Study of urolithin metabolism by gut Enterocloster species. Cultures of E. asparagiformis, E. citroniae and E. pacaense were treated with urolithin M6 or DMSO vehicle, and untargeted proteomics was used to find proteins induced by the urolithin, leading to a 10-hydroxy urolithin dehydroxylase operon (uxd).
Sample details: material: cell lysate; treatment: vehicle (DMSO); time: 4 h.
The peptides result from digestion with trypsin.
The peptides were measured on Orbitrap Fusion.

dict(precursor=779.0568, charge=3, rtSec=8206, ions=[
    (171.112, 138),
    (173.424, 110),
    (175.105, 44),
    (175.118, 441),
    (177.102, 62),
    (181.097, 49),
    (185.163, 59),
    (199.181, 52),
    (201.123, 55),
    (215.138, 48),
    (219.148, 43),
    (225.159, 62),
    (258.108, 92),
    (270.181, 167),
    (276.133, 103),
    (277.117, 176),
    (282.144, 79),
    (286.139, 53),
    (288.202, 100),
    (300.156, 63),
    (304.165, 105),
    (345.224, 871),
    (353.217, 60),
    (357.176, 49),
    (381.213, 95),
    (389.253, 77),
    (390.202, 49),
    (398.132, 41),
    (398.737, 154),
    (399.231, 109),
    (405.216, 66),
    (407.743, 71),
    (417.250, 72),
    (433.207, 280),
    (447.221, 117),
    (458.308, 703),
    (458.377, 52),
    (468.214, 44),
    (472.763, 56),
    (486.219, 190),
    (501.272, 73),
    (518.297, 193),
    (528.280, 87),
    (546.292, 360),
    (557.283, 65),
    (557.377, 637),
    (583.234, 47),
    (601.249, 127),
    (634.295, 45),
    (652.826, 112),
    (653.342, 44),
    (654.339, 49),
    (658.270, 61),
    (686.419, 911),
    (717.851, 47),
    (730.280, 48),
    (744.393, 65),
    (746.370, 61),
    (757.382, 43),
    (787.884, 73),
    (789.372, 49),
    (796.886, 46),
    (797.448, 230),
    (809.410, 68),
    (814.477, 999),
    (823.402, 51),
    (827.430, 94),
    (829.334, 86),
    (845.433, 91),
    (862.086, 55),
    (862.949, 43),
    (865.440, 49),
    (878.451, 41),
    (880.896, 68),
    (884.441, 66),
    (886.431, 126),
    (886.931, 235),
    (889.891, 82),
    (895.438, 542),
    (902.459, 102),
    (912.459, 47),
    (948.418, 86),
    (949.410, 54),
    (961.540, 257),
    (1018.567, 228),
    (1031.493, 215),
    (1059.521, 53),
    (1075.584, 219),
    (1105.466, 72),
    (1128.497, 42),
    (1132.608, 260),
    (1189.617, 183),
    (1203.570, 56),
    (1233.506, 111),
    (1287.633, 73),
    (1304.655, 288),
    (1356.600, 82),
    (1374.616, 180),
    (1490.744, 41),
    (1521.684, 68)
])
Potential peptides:
1. IGVFEPTTGEN[Deamidated]GGGGFQEVLGIR: very high
PTMs: deamidation on N11
Formula: C103H159N27O35
Calculated monoisotopic mass: 2334.1492 Da
Precursor mass error: -0.3 ppm
Matched intensity: 79%
Observed mass: 2334.149 Da
Peaks accounted for:
171.112  b2
175.118  y1
258.108  int(QE)
270.181  b3
276.133  int(FQ)
277.117  int(FE)
282.144  int(PTT-H2O)
288.202  y2
300.156  int(PTT)
304.165  int(GVF)
345.224  y3
357.176  int(QEV)
389.253  a4
398.737  y7-H2O(2+)
399.231  y7-NH3(2+)
407.743  y7(2+)
417.250  b4
433.207  int(GVFE)
458.308  y4
472.763  y8-NH3(2+)
486.219  int(PTTGE)
501.272  y9-NH3(2+)
518.297  a5
528.280  b5-H2O
546.292  b5
557.377  y5
601.249  int(PTTGEN[Deamidated])
652.826  y13(2+)
686.419  y6
744.393  b7
797.448  y7-NH3
814.477  y7
827.430  b8-H2O
845.433  b8
884.441  b9-H2O
886.431  y18-H2O(2+)
886.931  y18-NH3(2+)
895.438  y18(2+)
902.459  b9
961.540  y8
1018.567  y9
1031.493  b10
1075.584  y10
1132.608  y11
1189.617  y12
1287.633  y13-NH3
1304.655  y13
1356.600  b15-H2O
1374.616  b15
1521.684  b16